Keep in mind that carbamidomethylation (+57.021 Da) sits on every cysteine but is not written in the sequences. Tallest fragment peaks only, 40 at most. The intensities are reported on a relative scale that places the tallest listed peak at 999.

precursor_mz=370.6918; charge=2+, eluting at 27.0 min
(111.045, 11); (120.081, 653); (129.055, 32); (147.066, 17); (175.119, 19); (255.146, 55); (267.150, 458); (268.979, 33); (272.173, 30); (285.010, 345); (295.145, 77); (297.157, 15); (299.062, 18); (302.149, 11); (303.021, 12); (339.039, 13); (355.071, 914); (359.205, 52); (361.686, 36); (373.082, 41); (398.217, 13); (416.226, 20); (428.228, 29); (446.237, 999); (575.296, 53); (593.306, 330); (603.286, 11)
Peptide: FFSSPR
How sure: 99%
Other contenders: none in contention
Calculated monoisotopic mass: 739.3653 Da; Bond coverage: 5 of 5; Protein match: Transmembrane and coiled-coil domains protein 1 (TMCC1, O94876); Location: 648-653; Precursor neutral mass: 739.369 Da; Order not fixed by the main ion series: none
Peak annotations: 120.08 (immonium F), 175.12 (y1), 255.15 (y2-NH3), 267.15 (a2), 272.17 (y2), 295.15 (b2), 297.16 (y5^2+), 359.21 (y3), 361.69 (precursor-H2O^2+), 428.23 (y4-H2O), 446.24 (y4), 575.30 (y5-H2O), 593.31 (y5)

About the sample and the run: Species sampled: Homo sapiens. Enzyme used for proteolysis: trypsin. Fragmentation was done with HCD.